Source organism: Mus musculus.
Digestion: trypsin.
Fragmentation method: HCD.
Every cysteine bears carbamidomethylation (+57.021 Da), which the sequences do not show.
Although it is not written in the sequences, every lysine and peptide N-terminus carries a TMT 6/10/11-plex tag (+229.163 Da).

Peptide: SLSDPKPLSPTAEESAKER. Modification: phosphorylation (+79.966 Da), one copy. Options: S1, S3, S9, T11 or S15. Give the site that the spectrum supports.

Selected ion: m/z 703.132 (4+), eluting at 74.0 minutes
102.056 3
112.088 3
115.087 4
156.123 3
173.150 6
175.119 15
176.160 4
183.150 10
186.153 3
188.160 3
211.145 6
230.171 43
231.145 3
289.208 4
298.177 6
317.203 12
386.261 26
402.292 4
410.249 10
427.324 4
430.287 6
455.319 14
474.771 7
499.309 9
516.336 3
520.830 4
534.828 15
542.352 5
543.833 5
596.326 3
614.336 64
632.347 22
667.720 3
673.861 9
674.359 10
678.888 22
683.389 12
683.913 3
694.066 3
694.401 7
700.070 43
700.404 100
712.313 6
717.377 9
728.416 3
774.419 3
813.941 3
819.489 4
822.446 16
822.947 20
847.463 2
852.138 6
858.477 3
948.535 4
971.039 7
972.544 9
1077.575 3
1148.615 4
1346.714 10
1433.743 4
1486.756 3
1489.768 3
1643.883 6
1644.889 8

The location is S3: SLS[Phospho]DPKPLSPTAEESAKER. The evidence from b1 at 317.203 and b2 at 430.287 fits S3 and not S1. Modification at S3 explains y15^3+ at 700.070, b4 at 712.313 and y11^2+ at 717.377; modification at S9 does not. S3 fits y10^2+ at 673.861, y15^3+ at 700.070 and y10 at 1346.714; the alternative, T11, fails to.

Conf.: firm, 99%
Fragment matches: 102.056 imm E; 112.088 imm R-17; 175.119 y1; 183.150 int(PL-28); 211.145 int(PL); 230.171 cleaved tag; 289.208 a1; 298.177 int(PLS); 317.203 b1; 402.292 a2; 410.249 y5^2+; 427.324 int(PK-28); 430.287 b2; 455.319 int(PK); 474.771 y6^2+; 499.309 b3-98; 516.336 int(SAK); 534.828 b6-98^2+; 614.336 b4-98; 632.347 b7^2+; 667.720 y14^3+; 673.861 y10^2+; 674.359 y10^2+ iso1; 700.070 y15^3+; 700.404 y15^3+ iso1; 712.313 b4; 717.377 y11^2+; 819.489 y5; 822.446 y13^2+; 822.947 y13^2+ iso1; 948.535 y6; 1077.575 y7; 1148.615 y8; 1346.714 y10; 1433.743 y11; 1643.883 y13; 1644.889 y13 iso1